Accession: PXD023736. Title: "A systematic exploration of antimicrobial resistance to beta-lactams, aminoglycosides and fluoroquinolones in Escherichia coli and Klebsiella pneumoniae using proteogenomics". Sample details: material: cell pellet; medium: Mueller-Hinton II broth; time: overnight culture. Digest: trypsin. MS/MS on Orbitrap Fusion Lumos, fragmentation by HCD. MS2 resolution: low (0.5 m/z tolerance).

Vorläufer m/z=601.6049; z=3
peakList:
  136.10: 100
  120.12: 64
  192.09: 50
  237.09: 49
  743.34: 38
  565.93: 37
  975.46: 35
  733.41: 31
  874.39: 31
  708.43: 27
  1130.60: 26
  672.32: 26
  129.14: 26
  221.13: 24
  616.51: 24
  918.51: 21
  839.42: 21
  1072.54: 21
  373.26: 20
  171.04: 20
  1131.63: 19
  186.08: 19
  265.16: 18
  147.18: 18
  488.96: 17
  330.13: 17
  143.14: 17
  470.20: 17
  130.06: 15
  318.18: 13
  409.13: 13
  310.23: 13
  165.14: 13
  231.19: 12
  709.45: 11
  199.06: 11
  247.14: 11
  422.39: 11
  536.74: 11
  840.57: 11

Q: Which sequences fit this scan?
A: YTFC[Carbamidomethyl]TPGHMGGTAFQK (confident)

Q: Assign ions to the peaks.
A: F immonium at 120.12 | y1-H2O at 129.14 | Y immonium at 136.10 | y1 at 147.18 | a2 at 237.09 | b2-H2O or y4^2 at 247.14 | b2 at 265.16 | y3 at 422.39 | y9^2 at 488.96 | y11^2 at 565.93 | y12^2 at 616.51 | y7 at 708.43 | y7 iso1 at 709.45 | y8 at 839.42 | y8 iso1 at 840.57 | y11 at 1130.60 | y11 iso1 at 1131.63

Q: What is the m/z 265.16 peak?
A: What appears at m/z 265.16 is b2, namely the first 2 residues (YT), charge 1+.

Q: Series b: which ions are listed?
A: b2.

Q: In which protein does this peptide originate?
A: Inducible lysine decarboxylase (cadA, P0A9H4), residues 145 to 160.

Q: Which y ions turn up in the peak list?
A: y1, y3, y7, y8, y9, y11 and y12.